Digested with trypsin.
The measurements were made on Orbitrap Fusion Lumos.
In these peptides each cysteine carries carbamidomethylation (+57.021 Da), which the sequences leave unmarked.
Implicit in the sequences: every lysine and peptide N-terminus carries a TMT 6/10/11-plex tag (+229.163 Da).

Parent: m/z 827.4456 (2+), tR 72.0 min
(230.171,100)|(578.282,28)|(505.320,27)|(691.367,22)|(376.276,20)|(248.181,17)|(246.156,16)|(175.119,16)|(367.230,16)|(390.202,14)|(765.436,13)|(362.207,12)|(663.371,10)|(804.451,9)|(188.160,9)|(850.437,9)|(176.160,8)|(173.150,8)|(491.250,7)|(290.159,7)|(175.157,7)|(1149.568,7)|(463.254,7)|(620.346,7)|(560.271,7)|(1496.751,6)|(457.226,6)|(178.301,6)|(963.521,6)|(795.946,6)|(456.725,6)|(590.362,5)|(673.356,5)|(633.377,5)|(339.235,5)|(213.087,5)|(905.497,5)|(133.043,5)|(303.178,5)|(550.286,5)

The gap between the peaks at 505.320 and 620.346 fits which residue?
The spacing comes out at 115.026. That corresponds to aspartate (D), residue mass 115.027.

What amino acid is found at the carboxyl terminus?
K (lysine).

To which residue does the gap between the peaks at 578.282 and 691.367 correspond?
Observed 113.085, residue mass 113.084, matched to leucine or isoleucine (L/I).

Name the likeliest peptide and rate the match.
{"CTSIITEDEK": 0.99}

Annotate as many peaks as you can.
376.276: y1
505.320: y2
620.346: y3
850.437: y5
963.521: y6
390.202: b1
491.250: b2
578.282: b3
691.367: b4
804.451: b5
905.497: b6
1149.568: b8
560.271: b3-H2O
673.356: b4-H2O
362.207: a1
463.254: a2
550.286: a3
663.371: a4
133.043: immonium C(cam)
230.171: cleaved tag

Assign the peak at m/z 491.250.
m/z 491.250, ion b2, the first 2 residues (CT), charge 1+.

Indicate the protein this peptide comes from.
Acid ceramidase (Asah1, Q9WV54), residues 142 to 151.

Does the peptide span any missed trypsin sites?
There are none.

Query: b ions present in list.
b1, b2, b3, b4, b5, b6 and b8.